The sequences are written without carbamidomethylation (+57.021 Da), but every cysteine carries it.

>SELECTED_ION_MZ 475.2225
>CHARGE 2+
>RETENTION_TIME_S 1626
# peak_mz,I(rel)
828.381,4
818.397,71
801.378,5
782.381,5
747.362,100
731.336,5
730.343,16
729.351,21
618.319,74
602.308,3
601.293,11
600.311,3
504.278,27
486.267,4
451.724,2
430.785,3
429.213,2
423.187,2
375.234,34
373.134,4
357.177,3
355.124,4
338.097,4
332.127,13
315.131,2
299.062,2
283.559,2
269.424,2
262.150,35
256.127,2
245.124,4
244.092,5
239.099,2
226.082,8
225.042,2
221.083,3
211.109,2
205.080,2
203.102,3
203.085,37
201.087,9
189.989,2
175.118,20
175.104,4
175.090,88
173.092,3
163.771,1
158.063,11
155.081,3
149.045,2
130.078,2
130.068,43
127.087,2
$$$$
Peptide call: MAENELSR, probability 0.99
Monoisotopic mass: 948.4335 Da
Precursor error: -3.2 ppm
Protein: DnaJ homolog subfamily C member 14 (DNAJC14, Q6Y2X3)
Precursor neutral mass: 948.430 Da
Fragment matches: 173.092 is int(AE-28), 175.090 is a2, 175.118 is y1, 201.087 is int(AE), 203.085 is b2, 226.082 is int(EN-18), 244.092 is int(EN), 245.124 is y2-17, 262.150 is y2, 315.131 is int(AEN), 332.127 is b3, 355.124 is int(ENE-18), 357.177 is int(NEL), 373.134 is int(ENE), 375.234 is y3, 486.267 is y4-18, 504.278 is y4, 600.311 is y5-18, 601.293 is y5-17, 618.319 is y5, 729.351 is y6-18, 747.362 is y6, 801.378 is y7-17, 818.397 is y7

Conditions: Sample: Homo sapiens. Digested with trypsin. Fragmentation type: HCD.